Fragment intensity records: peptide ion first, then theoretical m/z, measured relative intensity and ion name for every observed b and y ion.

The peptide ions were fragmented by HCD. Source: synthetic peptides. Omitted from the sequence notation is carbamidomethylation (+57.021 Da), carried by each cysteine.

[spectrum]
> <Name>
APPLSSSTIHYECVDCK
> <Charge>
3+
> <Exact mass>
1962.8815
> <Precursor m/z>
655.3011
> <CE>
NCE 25
898.403	1000 y15^2+
169.097	203 b2
793.335	124 y13^2+
307.143	95 y2
849.877	59 y14^2+
1110.434	28 y8
749.819	27 y12^2+
973.375	27 y7
266.150	21 b3
379.234	19 b4
810.312	13 y6
555.721	13 y8^2+
946.930	12 y16^2+
422.170	11 y3
829.380	11 b15^2+
681.269	10 y5
466.266	9 b5
1223.518	6 y9
147.113	6 y1
706.303	4 y11^2+
1585.662	4 y13
612.263	4 y9^2+
1324.566	4 y10
854.462	4 b9
496.264	3 b10^2+
1411.598	3 y11
521.239	2 y4
662.787	2 y10^2+

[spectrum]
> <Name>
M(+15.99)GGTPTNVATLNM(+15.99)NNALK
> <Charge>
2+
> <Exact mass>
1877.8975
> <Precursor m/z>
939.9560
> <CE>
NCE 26
1105.567	1000 y10
758.893	833 y14^2+
1516.779	630 y14
363.133	603 b4
1034.530	499 y9
820.398	488 y7
774.345	320 b8
933.482	260 y8
1204.635	190 y11
1318.678	161 y12
205.064	114 b2
845.382	112 b9
706.355	111 y6
260.197	86 y2
147.113	83 y1
1059.514	81 b11
809.417	80 y15^2+
675.277	77 b7
561.234	72 b6
559.320	64 y5
262.086	58 b3
331.234	55 y3
1419.726	53 y13
445.277	33 y4
946.430	32 b10
837.928	30 y16^2+
866.438	22 y17^2+
460.186	17 b5

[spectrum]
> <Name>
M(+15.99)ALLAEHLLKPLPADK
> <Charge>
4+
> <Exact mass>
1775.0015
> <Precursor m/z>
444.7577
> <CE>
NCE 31
430.230	1000 y4
640.366	230 y6
262.140	228 y2
666.388	204 y12^2+
215.618	202 y4^2+
333.177	169 y3
147.113	106 y1
566.348	103 y10^2+
219.080	95 b2
722.930	91 y13^2+
332.164	75 b3
320.687	70 y6^2+
881.545	53 y8
444.594	52 y12^3+
543.314	49 y5
768.461	48 y7
482.289	48 y13^3+
630.869	45 y11^2+
377.901	38 y10^3+
994.630	30 y9
497.818	30 y9^2+
645.328	26 b6
384.734	23 y7^2+
391.697	17 b7^2+
420.915	12 y11^3+
441.276	9 y8^2+
1008.555	9 b9
779.472	8 y14^2+
895.471	7 b8
617.355	6 b11^2+
782.387	6 b7
411.906	5 b11^3+
516.285	5 b5
815.455	5 b15^2+

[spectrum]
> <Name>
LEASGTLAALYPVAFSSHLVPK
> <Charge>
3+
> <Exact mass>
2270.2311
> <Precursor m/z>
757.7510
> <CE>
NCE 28
1181.668	1000 y11
243.134	745 b2
244.166	508 y2
591.338	427 y11^2+
672.356	369 b7
1015.060	344 y20^2+
800.448	300 y15^2+
1344.731	289 y12
672.869	285 y12^2+
729.411	253 y13^2+
979.541	233 y19^2+
314.171	218 b3
764.930	217 y14^2+
914.509	207 y8
985.547	188 y9
814.430	181 b9
1187.631	138 b12
147.113	132 y1
856.990	127 y16^2+
401.203	119 b4
936.025	112 y18^2+
767.441	112 y7
927.515	110 b10
743.393	98 b8
493.277	90 y9^2+

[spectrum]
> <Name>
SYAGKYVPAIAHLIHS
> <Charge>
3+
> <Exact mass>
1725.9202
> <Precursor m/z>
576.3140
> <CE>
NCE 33
251.103	1000 b2
958.547	907 y9
479.777	798 y9^2+
243.109	738 y2
677.373	657 y6
937.478	647 b9
769.388	641 b7
606.336	558 y5
629.833	422 b12^2+
686.375	381 b13^2+
670.320	366 b6
303.672	355 y5^2+
339.190	344 y6^2+
356.193	330 y3
469.277	311 y4
235.142	224 y4^2+
322.140	210 b3
790.457	209 y7
1121.599	209 b11
106.050	177 y1
395.732	172 y7^2+
861.494	146 y8
703.401	146 y13^2+
507.256	145 b5
742.917	144 b14^2+
738.920	143 y14^2+
433.724	130 b8^2+
529.311	119 y10^2+
1050.562	93 b10
1057.615	87 y10
610.843	73 y11^2+
431.251	70 y8^2+
1220.679	65 y11
379.161	65 b4
525.785	53 b10^2+
674.890	44 y12^2+
811.446	35 b15^2+
820.451	28 y15^2+
385.198	17 b7^2+

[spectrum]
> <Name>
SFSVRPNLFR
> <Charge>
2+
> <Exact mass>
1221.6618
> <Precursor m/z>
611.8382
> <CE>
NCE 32
175.119	1000 y1
646.367	888 y5
235.108	402 b2
1048.557	387 b9
577.309	285 b5
901.489	273 b8
322.140	208 b3
788.405	166 b7
451.272	96 y7^2+
322.187	73 y2
435.271	59 y3
494.788	50 y8^2+
549.314	49 y4
568.322	47 y9^2+

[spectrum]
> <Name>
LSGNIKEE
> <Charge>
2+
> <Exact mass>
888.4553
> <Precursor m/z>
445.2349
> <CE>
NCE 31
776.378	1000 y7
405.198	797 y3
689.346	603 y6
201.123	494 b2
372.188	354 b4
518.282	203 y4
148.060	132 y1
632.325	103 y5
485.272	52 b5
277.103	38 y2
258.145	34 b3
742.409	25 b7
388.693	23 y7^2+